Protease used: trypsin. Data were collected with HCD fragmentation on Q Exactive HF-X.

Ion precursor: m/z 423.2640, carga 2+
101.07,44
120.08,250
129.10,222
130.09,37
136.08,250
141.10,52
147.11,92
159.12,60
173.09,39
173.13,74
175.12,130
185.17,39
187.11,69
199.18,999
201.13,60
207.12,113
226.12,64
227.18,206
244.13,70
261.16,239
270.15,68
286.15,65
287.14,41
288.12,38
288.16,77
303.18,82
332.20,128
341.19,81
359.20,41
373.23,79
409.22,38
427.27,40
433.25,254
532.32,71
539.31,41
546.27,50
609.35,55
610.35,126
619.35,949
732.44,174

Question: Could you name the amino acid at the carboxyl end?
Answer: The residue is lysine (K).

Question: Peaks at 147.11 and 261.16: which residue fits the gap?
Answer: The gap equals 114.05 and corresponds to asparagine (N), which has a residue mass of 114.04.

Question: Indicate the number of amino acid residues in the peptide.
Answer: It contains 8 residues.

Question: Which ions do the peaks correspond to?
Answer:
147.11	y(1) +K
261.16	y(2) +N
332.20	y(3) +A
433.25	y(4) +T
532.32	y(5) +V
619.35	y(6) +S
227.18	b(2) +II
129.10	y(1)-18
130.09	y(1)-17
244.13	y(2)-17
199.18	a(2)
159.12	internal SV-28
173.09	internal TA
173.13	internal IS-28
187.11	internal SV
201.13	internal IS
270.15	internal SVT-18
287.14	internal TAN
288.16	internal SVT
359.20	internal SVTA

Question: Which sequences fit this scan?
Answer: IISVTANK
Est. probability: 99%

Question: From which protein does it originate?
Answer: Lysin (C122C_1917, A0ABM9UYV9, Leuconostoc gasicomitatum), residues 651 to 658.

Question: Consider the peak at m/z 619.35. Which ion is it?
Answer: Identity of m/z 619.35: y(6) - the last 6 residues (SVTANK), charge 1+.

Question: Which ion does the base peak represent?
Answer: m/z 199.18, ion a(2), the first 2 residues (II), charge 1+, minus CO.